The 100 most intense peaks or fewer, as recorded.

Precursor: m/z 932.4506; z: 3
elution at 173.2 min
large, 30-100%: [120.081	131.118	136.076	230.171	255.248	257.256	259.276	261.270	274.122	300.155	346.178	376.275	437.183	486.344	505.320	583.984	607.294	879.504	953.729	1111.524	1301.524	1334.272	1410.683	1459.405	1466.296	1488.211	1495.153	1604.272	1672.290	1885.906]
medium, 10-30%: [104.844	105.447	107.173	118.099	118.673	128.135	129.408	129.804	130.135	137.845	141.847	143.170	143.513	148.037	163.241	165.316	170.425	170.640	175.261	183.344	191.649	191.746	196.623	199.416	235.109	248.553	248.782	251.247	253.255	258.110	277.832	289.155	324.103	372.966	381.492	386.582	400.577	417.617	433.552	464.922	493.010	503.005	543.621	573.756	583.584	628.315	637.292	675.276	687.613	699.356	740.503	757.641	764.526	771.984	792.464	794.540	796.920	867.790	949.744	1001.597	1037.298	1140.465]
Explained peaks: 120.081 = imm F, 128.135 = reporter ion, 130.135 = reporter ion, 136.076 = imm Y, 230.171 = whole tag, 274.122 = b2, 300.155 = int(ALD), 376.275 = y1, 437.183 = b3, 505.320 = y2, 607.294 = b5, 792.464 = y5, 879.504 = y6, 1111.524 = b9, 1410.683 = y12-NH3
Sequence: LC[Carbamidomethyl]YVALDFEQEMSTAASSSSLEK[TMT6plex]
Estimated probability: 90%
PTMs: carbamidomethylation on C2 and a TMT 6/10/11-plex tag on K23; Mass error: +2.0 ppm; Share of listed intensity explained: 23%; Cleavages seen: 8 of 22; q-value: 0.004

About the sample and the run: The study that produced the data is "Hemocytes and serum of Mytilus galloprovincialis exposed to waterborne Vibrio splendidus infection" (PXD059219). Sample source (organism): Mytilus galloprovincialis. Experimental condition: run type: fraction series; material: hemocytes; tmt mix: 5 control and 5 Vibrio splendidus infected pools; fraction: high pH fraction 4. Cleavage enzyme: trypsin. What were the spectra measured on? LTQ Orbitrap Elite.